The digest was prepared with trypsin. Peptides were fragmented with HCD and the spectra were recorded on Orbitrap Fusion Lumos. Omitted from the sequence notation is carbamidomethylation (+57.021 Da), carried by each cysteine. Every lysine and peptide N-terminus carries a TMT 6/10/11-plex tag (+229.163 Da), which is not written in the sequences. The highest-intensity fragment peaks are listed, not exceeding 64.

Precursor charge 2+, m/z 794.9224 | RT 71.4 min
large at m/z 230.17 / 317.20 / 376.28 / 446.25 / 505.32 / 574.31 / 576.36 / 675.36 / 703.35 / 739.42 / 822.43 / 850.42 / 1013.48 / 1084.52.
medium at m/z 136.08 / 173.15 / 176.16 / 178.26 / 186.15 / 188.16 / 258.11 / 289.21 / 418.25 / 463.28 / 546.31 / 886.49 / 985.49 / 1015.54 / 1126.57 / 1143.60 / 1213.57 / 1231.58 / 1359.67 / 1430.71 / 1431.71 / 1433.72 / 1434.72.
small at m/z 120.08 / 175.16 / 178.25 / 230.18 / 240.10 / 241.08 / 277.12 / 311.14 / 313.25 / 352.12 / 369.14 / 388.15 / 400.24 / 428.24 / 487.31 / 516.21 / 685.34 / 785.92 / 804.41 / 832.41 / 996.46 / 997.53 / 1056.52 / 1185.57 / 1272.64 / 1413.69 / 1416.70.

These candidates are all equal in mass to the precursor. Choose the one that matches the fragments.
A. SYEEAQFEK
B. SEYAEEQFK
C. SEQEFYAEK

C, SEQEFYAEK. b and y ions matched: 6 for A, 6 for B and 16 for C.

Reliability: almost certain
Labelled peaks: 230.17: whole tag, 703.35: b4, 850.42: b5, 446.25: b2, 1013.48: b6, 376.28: y1, 574.31: b3, 675.36: a4, 576.36: y3, 739.42: y4, 822.43: a5, 505.32: y2, 317.20: b1, 1084.52: b7, 418.25: a2, 886.49: y5, 985.49: a6, 546.31: a3, 1213.57: b8, 289.21: a1, 258.11: internal EQ, 1015.54: y6, 136.08: imm(Y), 1143.60: y7, 1126.57: y7-NH3, 240.10: internal EQ-H2O, 120.08: imm(F), 997.53: y6-H2O, 1272.64: y8, 1185.57: a8, 832.41: b5-H2O, 1056.52: a7, 685.34: b4-H2O, 487.31: y2-H2O, 428.24: b2-H2O, 996.46: b6-NH3, 785.92: parent-H2O^2, 277.12: internal EF, 311.14: internal FY